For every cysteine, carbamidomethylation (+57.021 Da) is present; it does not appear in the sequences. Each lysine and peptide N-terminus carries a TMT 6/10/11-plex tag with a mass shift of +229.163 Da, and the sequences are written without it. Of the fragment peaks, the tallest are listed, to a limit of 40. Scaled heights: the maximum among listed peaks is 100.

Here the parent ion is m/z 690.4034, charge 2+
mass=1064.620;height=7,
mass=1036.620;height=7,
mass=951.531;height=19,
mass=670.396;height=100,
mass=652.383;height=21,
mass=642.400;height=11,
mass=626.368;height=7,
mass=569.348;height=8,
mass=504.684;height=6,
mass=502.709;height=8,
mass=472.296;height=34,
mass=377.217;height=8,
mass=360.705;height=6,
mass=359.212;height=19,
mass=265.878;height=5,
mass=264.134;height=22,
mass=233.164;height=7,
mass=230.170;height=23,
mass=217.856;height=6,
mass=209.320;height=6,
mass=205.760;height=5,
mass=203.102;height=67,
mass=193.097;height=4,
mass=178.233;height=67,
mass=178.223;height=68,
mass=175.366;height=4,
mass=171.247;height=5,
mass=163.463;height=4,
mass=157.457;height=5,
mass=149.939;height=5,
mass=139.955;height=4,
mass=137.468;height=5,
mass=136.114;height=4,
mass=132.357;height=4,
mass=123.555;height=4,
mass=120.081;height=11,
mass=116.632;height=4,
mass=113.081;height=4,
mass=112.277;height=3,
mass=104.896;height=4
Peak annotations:
203.102  y2
359.212  b1
472.296  b2
569.348  b3
670.396  b4
951.531  b7
1064.620  b8
652.383  b4-H2O
642.400  a4
1036.620  a8
230.170  tag ion
Match: ELPTPPSLLPS
Match probability: 0.99
Modified residues: only the fixed ones
Calculated mass: 1378.7911 Da
Precursor mass error: +0.9 ppm
Share of listed intensity explained: 52%
Bond coverage: 7 of 10
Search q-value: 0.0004
Neutral mass: 1378.792 Da

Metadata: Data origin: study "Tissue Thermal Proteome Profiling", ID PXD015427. Species sampled: Rattus norvegicus. Digestion: trypsin. Instrument = Q Exactive; fragmentation = HCD.